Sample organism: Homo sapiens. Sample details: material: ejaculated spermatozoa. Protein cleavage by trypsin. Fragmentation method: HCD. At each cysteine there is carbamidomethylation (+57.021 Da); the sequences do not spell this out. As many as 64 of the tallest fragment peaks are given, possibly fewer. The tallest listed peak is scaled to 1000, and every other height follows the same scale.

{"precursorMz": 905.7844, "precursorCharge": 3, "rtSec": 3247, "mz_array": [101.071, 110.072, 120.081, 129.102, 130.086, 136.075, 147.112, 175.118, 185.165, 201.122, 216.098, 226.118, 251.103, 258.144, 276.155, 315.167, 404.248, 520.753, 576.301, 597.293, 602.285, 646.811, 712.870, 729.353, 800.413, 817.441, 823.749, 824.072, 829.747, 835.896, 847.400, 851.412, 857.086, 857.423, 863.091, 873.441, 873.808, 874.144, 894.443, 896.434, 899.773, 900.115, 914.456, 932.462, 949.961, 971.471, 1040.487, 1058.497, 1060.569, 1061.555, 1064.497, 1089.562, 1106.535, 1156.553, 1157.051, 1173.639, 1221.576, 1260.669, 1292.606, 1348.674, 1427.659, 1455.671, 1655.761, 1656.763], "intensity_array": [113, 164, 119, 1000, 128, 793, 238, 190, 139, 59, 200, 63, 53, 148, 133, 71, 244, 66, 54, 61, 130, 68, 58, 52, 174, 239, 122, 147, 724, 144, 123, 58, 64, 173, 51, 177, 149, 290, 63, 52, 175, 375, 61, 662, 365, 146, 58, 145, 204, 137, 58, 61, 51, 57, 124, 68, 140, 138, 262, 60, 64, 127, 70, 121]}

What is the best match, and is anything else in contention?
IDTRNELESYAYSLKN[+0.9840]QIGDKEK
Reliability: 0.99

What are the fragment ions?
imm(Q): 101.071
y1-H2O+: 129.102
y1-NH3+: 130.086
imm(Y): 136.075
y1+: 147.112
a2+: 201.122
internal SY: 251.103
y2-H2O+: 258.144
y2+: 276.155
y3+: 404.248
b9-H2O++: 520.753
y5+: 576.301
b10-H2O++: 602.285
b11++: 646.811
b6+: 729.353
y7-NH3+: 800.413
y7+: 817.441
y21+++: 829.747
prec-H2O+++: 899.773
prec-NH3+++: 900.115
y8-H2O+: 914.456
y8+: 932.462
b16++: 949.961
b8+: 971.471
b9-H2O+: 1040.487
b9+: 1058.497
y9+: 1060.569
y19-H2O++: 1106.535
b20++: 1156.553
b20++ isotope: 1157.051
y10+: 1173.639
b10+: 1221.576
y11+: 1260.669
b11+: 1292.606
b12+: 1455.671
b14+: 1655.761
b14+ isotope: 1656.763